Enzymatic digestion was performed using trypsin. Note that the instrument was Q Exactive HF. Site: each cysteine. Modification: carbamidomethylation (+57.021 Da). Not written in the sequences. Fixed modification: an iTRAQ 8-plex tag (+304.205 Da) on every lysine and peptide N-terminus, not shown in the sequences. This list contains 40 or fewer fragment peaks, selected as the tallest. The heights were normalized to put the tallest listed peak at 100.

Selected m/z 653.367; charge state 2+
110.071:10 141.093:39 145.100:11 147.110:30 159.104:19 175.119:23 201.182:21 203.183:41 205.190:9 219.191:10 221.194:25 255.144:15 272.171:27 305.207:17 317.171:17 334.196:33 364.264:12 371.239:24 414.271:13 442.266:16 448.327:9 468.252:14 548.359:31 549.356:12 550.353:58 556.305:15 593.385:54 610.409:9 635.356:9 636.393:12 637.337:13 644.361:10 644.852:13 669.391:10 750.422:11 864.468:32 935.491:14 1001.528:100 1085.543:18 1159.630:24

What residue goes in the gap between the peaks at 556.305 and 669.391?
That is a gap of 113.086, so it matches leucine or isoleucine (L/I) (residue mass 113.084).

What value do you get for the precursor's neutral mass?
Multiplying (m/z − 1.00728) by 2 gives a neutral mass of 1304.719 Da.

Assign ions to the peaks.
ion	m/z
y1	175.119
y2	272.171
y3	371.239
y5	637.337
y6	750.422
y7	864.468
b1	442.266
b2	556.305
b3	669.391
b5	935.491
b5^2	468.252
y2-NH3	255.144
a1	414.271
precursor-H2O^2	644.361
precursor-NH3^2	644.852
imm(H)	110.071

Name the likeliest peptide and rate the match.
1. HNLHEVPR (prob. 99%)